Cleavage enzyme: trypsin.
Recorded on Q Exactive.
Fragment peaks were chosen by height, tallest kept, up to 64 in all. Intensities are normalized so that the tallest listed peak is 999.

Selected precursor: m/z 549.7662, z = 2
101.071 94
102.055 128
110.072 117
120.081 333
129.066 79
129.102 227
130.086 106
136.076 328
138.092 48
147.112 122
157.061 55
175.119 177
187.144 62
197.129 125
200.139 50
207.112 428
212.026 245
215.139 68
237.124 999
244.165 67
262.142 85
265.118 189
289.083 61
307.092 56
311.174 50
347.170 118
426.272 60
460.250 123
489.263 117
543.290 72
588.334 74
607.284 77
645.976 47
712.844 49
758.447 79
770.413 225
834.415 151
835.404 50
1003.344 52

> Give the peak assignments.
mz,ion
175.119,y1
347.170,y3
460.250,y4
607.284,y5
834.415,y7
265.118,b2
543.290,y5-CH4SO
770.413,y7-CH4SO
237.124,a2
136.076,Imm-Y

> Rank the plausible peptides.
TYNLM[+15.9949]IGDR, probability 0.99

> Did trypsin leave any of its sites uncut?
Zero missed sites.